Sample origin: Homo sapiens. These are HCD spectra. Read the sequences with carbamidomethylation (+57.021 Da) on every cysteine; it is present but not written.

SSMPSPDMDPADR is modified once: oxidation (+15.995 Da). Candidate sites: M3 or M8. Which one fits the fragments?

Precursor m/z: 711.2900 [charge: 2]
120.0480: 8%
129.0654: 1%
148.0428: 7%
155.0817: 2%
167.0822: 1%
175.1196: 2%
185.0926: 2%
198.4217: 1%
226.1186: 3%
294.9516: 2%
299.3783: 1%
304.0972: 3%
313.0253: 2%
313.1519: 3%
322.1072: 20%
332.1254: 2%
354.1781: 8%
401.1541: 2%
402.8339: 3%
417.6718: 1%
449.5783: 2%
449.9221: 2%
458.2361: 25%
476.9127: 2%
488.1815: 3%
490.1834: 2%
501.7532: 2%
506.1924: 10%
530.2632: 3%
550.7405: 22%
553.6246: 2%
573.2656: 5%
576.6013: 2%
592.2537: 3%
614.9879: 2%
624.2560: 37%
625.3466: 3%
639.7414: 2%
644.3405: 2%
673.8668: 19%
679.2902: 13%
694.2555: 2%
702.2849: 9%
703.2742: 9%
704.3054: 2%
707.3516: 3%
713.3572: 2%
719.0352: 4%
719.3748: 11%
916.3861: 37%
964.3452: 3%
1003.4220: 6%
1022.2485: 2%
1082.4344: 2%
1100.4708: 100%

M3 is the site: SSM(ox)PSPDMDPADR. ion(s): y10 2+ at 550.7405, y8 at 916.3861 and y10 at 1100.4708 | fits: M3 | does not fit: M8.

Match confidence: 0.99
Peak annotations: [(175.1196, "y1"), (458.2361, "y4"), (573.2656, "y5"), (704.3054, "y6"), (916.3861, "y8"), (1003.4220, "y9"), (1100.4708, "y10"), (550.7405, "y10 2+"), (624.2560, "y11 2+"), (322.1072, "b3"), (506.1924, "b5"), (964.3452, "b9"), (592.2537, "y11-CH4SO 2+"), (304.0972, "b3-H2O"), (401.1541, "b4-H2O"), (488.1815, "b5-H2O"), (679.2902, "precursor-CH4SO 2+"), (702.2849, "precursor-H2O 2+"), (167.0822, "int PS-H2O"), (185.0926, "int PS")]